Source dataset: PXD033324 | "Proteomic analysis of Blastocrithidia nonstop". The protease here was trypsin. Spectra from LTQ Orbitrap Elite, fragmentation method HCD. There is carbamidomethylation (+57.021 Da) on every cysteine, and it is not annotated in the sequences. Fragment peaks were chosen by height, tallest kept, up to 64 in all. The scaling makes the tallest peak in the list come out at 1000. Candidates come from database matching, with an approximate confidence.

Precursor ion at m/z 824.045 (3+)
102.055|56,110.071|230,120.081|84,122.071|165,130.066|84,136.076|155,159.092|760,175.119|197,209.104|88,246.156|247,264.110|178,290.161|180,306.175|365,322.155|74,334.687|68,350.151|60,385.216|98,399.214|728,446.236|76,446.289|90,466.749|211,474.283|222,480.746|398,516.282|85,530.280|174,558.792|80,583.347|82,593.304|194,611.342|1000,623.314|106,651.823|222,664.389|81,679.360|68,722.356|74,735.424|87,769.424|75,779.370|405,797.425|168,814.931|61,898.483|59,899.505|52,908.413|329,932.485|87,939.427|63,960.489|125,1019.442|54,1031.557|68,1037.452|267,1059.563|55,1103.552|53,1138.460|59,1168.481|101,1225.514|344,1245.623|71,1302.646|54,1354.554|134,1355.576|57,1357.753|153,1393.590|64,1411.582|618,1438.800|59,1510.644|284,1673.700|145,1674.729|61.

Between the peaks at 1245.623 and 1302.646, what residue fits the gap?
gap=57.023; residue=glycine (G); residue mass=57.021

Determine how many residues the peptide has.
Residue count: 21.

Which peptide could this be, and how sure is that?
RAFVHWYVGEGMEEGEFAEAR
Confidence: firm, 99%

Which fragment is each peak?
immonium E (102.055) | immonium H (110.071) | immonium F (120.081) | immonium Y (136.076) | immonium W (159.092) | y1 (175.119) | y2 (246.156) | b5^2 (306.175) | internal WY-28 (322.155) | internal WY (350.151) | b6^2 (399.214) | y4 (446.236) | a4 (446.289) | b4 (474.283) | b7^2 (480.746) | b8^2 (530.280) | b9^2 (558.792) | a5 (583.347) | y5 (593.304) | b5 (611.342) | b10^2 (623.314) | b11^2 (651.823) | y6 (722.356) | a6 (769.424) | y7 (779.370) | b6 (797.425) | y8 (908.413) | a7 (932.485) | b16^2 (939.427) | b7 (960.489) | y9-18 (1019.442) | a8 (1031.557) | y9 (1037.452) | b8 (1059.563) | y11 (1225.514) | b10 (1245.623) | b11 (1302.646) | y12 (1354.554) | y13 (1411.582) | y14 (1510.644) | y15 (1673.700) | b14-17 (1674.729)

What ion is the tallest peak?
m/z 611.342 is labelled b5, which refers to the first 5 residues (RAFVH), charge 1+.

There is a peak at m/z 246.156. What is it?
At m/z 246.156 the ion is y2, which denotes the last 2 residues (AR), charge 1+.

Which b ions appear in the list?
b4, b5, b6, b7, b8, b9, b10, b11 and b16.